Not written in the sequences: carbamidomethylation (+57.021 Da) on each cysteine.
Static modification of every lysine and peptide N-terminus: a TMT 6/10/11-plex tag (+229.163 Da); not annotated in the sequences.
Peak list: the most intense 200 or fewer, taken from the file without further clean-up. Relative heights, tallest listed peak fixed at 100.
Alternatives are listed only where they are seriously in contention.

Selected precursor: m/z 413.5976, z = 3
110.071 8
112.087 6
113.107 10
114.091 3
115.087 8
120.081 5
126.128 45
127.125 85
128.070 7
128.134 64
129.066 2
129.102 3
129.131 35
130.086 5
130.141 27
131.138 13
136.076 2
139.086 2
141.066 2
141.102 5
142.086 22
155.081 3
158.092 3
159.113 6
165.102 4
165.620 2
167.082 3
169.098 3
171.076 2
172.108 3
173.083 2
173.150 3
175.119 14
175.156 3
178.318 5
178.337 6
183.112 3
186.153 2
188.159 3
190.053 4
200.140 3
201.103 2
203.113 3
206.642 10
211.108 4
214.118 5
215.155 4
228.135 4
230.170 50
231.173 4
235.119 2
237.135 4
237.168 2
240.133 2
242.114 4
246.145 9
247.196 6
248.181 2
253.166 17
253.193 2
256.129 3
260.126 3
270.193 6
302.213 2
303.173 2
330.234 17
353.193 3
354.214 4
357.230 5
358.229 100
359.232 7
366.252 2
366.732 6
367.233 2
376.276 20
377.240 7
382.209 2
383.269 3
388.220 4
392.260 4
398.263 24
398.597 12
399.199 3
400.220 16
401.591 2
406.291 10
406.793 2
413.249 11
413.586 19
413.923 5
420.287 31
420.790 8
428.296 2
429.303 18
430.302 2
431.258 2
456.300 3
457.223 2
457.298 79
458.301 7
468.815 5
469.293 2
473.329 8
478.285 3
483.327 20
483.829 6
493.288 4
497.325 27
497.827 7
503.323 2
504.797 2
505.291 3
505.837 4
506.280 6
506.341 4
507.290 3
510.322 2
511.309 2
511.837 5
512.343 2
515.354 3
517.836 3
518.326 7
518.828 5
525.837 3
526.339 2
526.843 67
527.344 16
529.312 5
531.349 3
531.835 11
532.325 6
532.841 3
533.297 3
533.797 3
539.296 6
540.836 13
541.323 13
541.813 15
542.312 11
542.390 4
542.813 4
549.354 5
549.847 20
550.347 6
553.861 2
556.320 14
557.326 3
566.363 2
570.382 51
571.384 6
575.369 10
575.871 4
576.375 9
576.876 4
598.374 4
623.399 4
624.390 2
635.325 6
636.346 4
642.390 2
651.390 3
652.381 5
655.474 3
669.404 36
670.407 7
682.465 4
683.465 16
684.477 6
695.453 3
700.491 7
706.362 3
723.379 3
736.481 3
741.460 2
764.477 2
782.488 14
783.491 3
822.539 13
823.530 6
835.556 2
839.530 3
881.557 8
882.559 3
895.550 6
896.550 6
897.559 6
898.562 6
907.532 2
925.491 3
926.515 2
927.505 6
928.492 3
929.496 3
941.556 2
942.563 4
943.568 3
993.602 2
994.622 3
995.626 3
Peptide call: GAVLINGLPR - 98%
Modified residues: only the fixed ones
Elemental formula: C53[13C]4H100N15[15N]O14
Theoretical neutral mass: 1237.7709 Da
Mass error: +0.0 ppm
Explained intensity: 44%
Bond coverage: 5 of 9
Species: Homo sapiens
Neutral mass: 1237.771 Da
Annotation: b(2) (358.229), reporter (127.125), b(3) (457.298), reporter (128.134), b(4) (570.382), cleaved tag (230.170), reporter (126.128), y(6) (669.404), reporter (129.131), reporter (130.141), a(3) (429.303), a(2) (330.234), b(5) (683.465), y(1) (175.119), y(5) (556.320), y(7) (782.488), reporter (131.138), y(8) (881.557), y(6)+i (670.407), b(3)+i (458.301), b(2)+i (359.232), R-17 immonium (112.087), y(5)-17 (539.296), b(4)+i (571.384), y(6)-17 (652.381), cleaved tag+i (231.173), a(4) (542.390), y(7)+i (783.491), y(1)-17 (158.092), a(5) (655.474), y(5)+i (557.326), y(8)+i (882.559), internal NGLP (382.209)

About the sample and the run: Organism: Homo sapiens. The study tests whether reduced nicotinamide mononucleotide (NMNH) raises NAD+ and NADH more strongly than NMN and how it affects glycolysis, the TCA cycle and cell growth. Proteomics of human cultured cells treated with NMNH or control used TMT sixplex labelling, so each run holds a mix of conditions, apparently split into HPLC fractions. Sample details: material: cultured cells. The digest was prepared with trypsin. The measurements used Orbitrap Fusion Lumos as the mass spectrometer and HCD for fragmentation.